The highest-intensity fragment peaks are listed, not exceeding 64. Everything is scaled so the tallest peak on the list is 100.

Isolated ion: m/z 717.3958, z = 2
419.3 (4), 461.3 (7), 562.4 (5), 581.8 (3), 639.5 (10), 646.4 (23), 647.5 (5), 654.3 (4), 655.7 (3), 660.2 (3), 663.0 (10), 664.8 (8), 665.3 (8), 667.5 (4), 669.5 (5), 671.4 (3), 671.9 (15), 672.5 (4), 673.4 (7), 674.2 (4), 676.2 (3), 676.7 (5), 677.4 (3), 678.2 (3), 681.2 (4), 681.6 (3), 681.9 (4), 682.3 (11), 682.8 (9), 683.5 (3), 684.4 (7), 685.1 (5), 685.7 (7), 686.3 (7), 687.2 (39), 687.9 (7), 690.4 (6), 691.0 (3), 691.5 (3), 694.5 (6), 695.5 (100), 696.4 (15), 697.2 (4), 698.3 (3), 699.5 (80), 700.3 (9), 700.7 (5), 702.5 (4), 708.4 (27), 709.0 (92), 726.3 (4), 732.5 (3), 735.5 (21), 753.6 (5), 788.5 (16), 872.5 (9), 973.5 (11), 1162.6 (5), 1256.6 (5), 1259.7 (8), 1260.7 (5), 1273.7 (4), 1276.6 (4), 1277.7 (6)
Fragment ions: 646.4 (y(5)) | 872.5 (y(7) +PE) | 973.5 (y(8) +T) | 461.3 (b(1) +[TMTpro]-R) | 562.4 (b(2) +T) | 788.5 (b(4) +PE) | 1162.6 (b(7) +IC[Carbamidomethyl]T) | 1259.7 (b(8) +P) | 708.4 (p-H2O 2+) | 647.5 (y(5) isotope) | 1260.7 (b(8) isotope)
Candidates:
1. [TMTpro]-RTPEIC[Carbamidomethyl]TPR (fairly confident)
Modifications: a TMTpro tag on the N-terminus and carbamidomethylation on C6 | Formula: C54[13C]7H105N17[15N]2O18S | Monoisotopic mass: 1432.7781 Da | Precursor mass error: -0.8 ppm | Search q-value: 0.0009 | Measured neutral mass: 1432.777 Da

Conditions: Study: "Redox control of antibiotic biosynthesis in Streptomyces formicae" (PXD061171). The sample material stems from Streptomyces formicae. The enzyme used for digestion was trypsin. The fragmentation method was CID, and the measurements were made on Orbitrap Eclipse. The fragment scans are low resolution (about ±0.5 m/z).